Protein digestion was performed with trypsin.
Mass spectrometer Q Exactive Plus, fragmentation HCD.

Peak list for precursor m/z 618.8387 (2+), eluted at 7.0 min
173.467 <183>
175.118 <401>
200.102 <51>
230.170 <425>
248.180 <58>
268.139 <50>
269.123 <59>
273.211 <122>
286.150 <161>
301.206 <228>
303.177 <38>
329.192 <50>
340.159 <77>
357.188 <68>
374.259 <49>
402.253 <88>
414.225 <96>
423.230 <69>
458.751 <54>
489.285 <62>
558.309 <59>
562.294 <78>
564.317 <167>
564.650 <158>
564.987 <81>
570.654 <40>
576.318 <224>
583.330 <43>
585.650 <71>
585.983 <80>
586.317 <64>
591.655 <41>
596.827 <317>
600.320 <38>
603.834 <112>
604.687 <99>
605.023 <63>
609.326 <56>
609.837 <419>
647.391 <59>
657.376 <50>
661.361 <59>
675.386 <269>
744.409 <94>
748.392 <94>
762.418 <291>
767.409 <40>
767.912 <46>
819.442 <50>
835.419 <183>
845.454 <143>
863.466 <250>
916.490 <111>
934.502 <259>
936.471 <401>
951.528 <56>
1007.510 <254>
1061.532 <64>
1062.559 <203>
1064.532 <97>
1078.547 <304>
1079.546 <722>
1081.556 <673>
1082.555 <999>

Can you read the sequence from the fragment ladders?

The precursor ion (m/z 618.8387, charge 2+) has a neutral mass of 1235.663 Da.

Take water plus a proton (19.018) as the start and read the y series from the C-terminus:
y1 175.118: +156.100 = R
y2 303.177: +128.059 = Q
y 562.294: +259.117 = a mass that would fit C(+57.02) + V, or M + Q
y 661.361: +99.067 = V
y 748.392: +87.031 = S
y 835.419: +87.027 = S
y 936.471: +101.052 = T
Between the last y ion and the whole peptide (MH+): 300.20 = A with the terminal +229.16

b ions read from the N-terminal end; the starting point is a proton (1.007):
b1 301.206: +300.199 = A with the terminal +229.16
b2 402.253: +101.047 = T
b3 489.285: +87.032 = S
b4 576.318: +87.033 = S
b5 675.386: +99.068 = V
b6 762.418: +87.032 = S
b7 863.466: +101.048 = T
b8 934.502: +71.036 = A
b9 1062.559: +128.057 = Q
(MH+ - H2O) less the final b ion: 156.10 = R

The match is (+229.16)-ATSSVSTAQR (calculated mass 1235.667 Da).

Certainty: confident, 99%
Peak labels: whole tag (230.170) | prec-H2O^2+ (609.837) | y1 (175.118) | y9 (936.471) | b6 (762.418) | b5 (675.386) | b8 (934.502) | b7 (863.466) | b1 (301.206) | b4 (576.318) | b9 (1062.559) | y8 (835.419) | y2-NH3 (286.150) | b7-H2O (845.454) | a1 (273.211) | b8-H2O (916.490) | b6-H2O (744.409) | y7 (748.392) | b2 (402.253) | y5 (562.294) | y3-NH3 (357.188) | b3 (489.285) | b4-H2O (558.309) | y6 (661.361) | a5 (647.391) | internal-AQ (200.102) | b5-H2O (657.376) | a2 (374.259) | y2 (303.177)